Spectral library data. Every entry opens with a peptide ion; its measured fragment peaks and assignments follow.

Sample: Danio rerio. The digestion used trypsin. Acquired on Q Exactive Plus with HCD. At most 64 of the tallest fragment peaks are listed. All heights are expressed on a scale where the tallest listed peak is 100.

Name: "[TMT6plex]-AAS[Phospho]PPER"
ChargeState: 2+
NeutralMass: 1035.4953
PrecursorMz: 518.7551
mzs: [110.071, 112.087, 115.086, 116.071, 120.080, 136.061, 136.075, 146.059, 149.044, 157.108, 158.092, 167.055, 173.149, 175.118, 176.159, 225.042, 230.169, 239.094, 248.180, 251.651, 255.664, 269.662, 272.171, 273.211, 275.646, 281.050, 290.145, 298.648, 299.060, 301.206, 331.162, 340.167, 344.248, 344.975, 354.164, 359.027, 371.685, 372.243, 376.274, 404.688, 415.035, 418.685, 419.215, 439.198, 441.264, 459.275, 460.758, 469.266, 469.706, 469.764, 478.266, 478.769, 481.238, 486.247, 493.235, 498.265, 538.316, 638.320, 736.411, 764.413, 781.391, 782.396, 783.405, 900.460]
intensities: [15, 9, 4, 3, 4, 3, 3, 3, 8, 3, 5, 16, 4, 38, 2, 3, 19, 7, 4, 4, 15, 3, 5, 4, 6, 6, 8, 9, 61, 8, 4, 16, 6, 14, 17, 8, 3, 12, 5, 6, 8, 4, 7, 6, 60, 7, 6, 5, 3, 100, 3, 61, 3, 2, 4, 54, 3, 3, 2, 5, 4, 7, 8, 6]
ann: [null, "Imm-R-NH3", null, null, null, null, null, null, null, "y1-H2O", "y1-NH3", null, null, "y1", null, null, "whole tag", null, null, null, null, null, null, "a1", null, null, null, null, null, "b1", null, null, "a2", null, null, null, null, "b2", null, null, null, null, null, null, "b3-H3PO4", null, null, null, null, "p-H3PO4++", null, null, "y4-NH3", null, null, "y4", "b4-H3PO4", "y6-H3PO4", null, "b6-H3PO4", null, null, null, null]
Confidence: confident, 99%

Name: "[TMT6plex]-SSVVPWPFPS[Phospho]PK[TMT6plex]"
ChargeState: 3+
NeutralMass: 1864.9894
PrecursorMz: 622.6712
mzs: [114.618, 120.080, 136.061, 136.075, 159.090, 167.080, 169.095, 175.118, 181.189, 195.111, 217.132, 225.041, 230.169, 237.166, 239.093, 240.132, 245.127, 248.178, 256.142, 265.057, 271.676, 284.138, 285.674, 295.100, 317.201, 320.203, 343.803, 350.212, 369.191, 376.273, 386.256, 404.231, 442.261, 451.263, 465.291, 472.323, 473.291, 473.325, 475.303, 503.300, 542.347, 559.322, 569.339, 570.341, 572.607, 574.370, 588.944, 601.362, 602.367, 605.875, 639.399, 647.385, 685.893, 699.417, 708.839, 737.371, 830.372, 857.498, 883.513, 885.494, 1035.554, 1101.607, 1129.609, 1499.671]
intensities: [3, 14, 3, 3, 5, 14, 3, 3, 3, 4, 24, 6, 18, 6, 7, 3, 7, 5, 7, 14, 3, 13, 11, 4, 3, 11, 3, 7, 31, 23, 3, 7, 5, 4, 4, 4, 3, 60, 6, 38, 4, 3, 4, 59, 4, 9, 43, 5, 100, 4, 23, 4, 3, 7, 4, 7, 3, 12, 8, 24, 4, 3, 4, 3]
ann: [null, "Imm-F", null, null, "Imm-W", null, null, null, null, null, "int(PF-CO)", null, "whole tag", "y2++", null, null, "int(PF)", null, "int(PW-CO)", "int(PS[Phospho])", "y3-H3PO4++", "int(PW)", null, null, "b1", "y4-H3PO4++", null, null, "y4++", "y1", null, "b2", "y6-H3PO4++", null, null, null, null, "y2", "a3", "b3", "y3-H3PO4", null, null, null, null, "a4", null, null, "b4", null, "y4-H3PO4", null, null, "b5", null, "y4", null, "a6", "y6-H3PO4", "b6", null, null, "b8", null]
Confidence: confident, 99%

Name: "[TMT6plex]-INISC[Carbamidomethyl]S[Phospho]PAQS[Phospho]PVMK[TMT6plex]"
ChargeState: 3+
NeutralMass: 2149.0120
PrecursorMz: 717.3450
mzs: [101.071, 102.055, 110.071, 120.080, 136.075, 167.081, 169.133, 175.118, 197.127, 198.086, 208.107, 230.169, 238.118, 248.180, 250.117, 266.149, 305.123, 315.258, 329.208, 343.252, 349.185, 352.220, 359.237, 365.716, 376.274, 386.731, 398.230, 432.758, 441.725, 441.756, 442.251, 450.236, 457.294, 463.306, 482.275, 490.712, 499.226, 504.331, 507.314, 531.286, 542.384, 570.378, 606.381, 616.013, 617.416, 621.686, 652.384, 657.410, 660.328, 661.405, 667.922, 684.693, 685.691, 694.440, 703.433, 772.454, 800.449, 817.445, 883.490, 886.461, 963.539, 1054.549, 1063.593, 1152.524]
intensities: [15, 8, 14, 15, 9, 11, 22, 14, 13, 9, 16, 43, 8, 10, 10, 15, 11, 9, 11, 13, 15, 18, 9, 13, 81, 23, 10, 30, 8, 19, 14, 9, 16, 7, 10, 10, 8, 17, 100, 14, 8, 35, 24, 11, 8, 11, 17, 48, 7, 11, 15, 10, 14, 11, 67, 22, 8, 9, 13, 44, 17, 8, 14, 8]
ann: ["Imm-Q", null, null, null, null, null, "int(PV-CO)", null, "int(PV)", null, null, "whole tag", null, null, null, null, null, "a1", null, "b1", null, "y4++", null, null, "y1", "y5-H3PO4++", null, null, null, null, null, null, "b2", null, null, null, null, null, "y2", null, "a3", "b3", "y3", null, null, null, null, "b4", null, null, null, null, null, null, "y4", "y5-H3PO4", null, "b5", null, "b6-H3PO4", null, "b8-H3PO4", null, "b8"]
Confidence: confident, 99%